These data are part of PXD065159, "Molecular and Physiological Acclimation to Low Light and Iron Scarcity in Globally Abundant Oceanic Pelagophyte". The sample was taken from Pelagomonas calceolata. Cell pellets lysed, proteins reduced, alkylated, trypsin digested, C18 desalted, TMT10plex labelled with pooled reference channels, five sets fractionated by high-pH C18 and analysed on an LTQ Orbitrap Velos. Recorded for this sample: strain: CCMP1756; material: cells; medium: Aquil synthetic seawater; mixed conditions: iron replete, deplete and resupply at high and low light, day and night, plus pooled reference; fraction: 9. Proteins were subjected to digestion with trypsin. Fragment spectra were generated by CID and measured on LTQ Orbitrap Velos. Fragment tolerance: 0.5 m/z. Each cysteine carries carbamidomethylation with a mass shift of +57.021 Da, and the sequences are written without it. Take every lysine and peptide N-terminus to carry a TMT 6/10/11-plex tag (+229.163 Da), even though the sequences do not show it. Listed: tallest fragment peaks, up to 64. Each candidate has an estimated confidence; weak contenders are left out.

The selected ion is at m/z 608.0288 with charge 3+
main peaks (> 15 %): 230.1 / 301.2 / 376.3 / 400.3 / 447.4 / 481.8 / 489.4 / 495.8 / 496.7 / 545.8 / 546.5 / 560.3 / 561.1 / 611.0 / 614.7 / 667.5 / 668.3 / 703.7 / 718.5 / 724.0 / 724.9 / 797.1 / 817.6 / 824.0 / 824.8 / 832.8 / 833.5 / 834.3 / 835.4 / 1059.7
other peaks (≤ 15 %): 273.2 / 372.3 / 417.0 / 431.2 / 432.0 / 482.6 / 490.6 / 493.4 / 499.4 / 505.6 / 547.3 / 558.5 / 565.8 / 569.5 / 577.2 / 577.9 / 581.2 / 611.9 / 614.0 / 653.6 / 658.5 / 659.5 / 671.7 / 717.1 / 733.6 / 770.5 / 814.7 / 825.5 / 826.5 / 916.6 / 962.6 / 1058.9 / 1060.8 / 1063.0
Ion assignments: {"376.3": "y1 +K", "489.4": "y2 +L", "703.7": "y4 +TI", "832.8": "y5 +E", "417.0": "y5++", "717.1": "y8++ +KNE", "495.8": "b4++", "560.3": "b5++ +E", "611.0": "b6++ +T", "667.5": "b7++ +I", "724.0": "b8++ +L", "658.5": "b7-H2O++", "833.5": "a3", "490.6": "y2 iso1"}
What it could be:
#1 CKNEETILK | 99%
Mods: only the fixed ones
Calculated monoisotopic mass: 1821.0639 Da
Error: +0.4 ppm
Matched intensity: 37%
Backbone bonds with an ion: 6 of 8
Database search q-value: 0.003
Protein match: J domain-containing protein (PCAL00307_LOCUS17455, A0A7S4A3P1)
Order taken from the database: K2-E4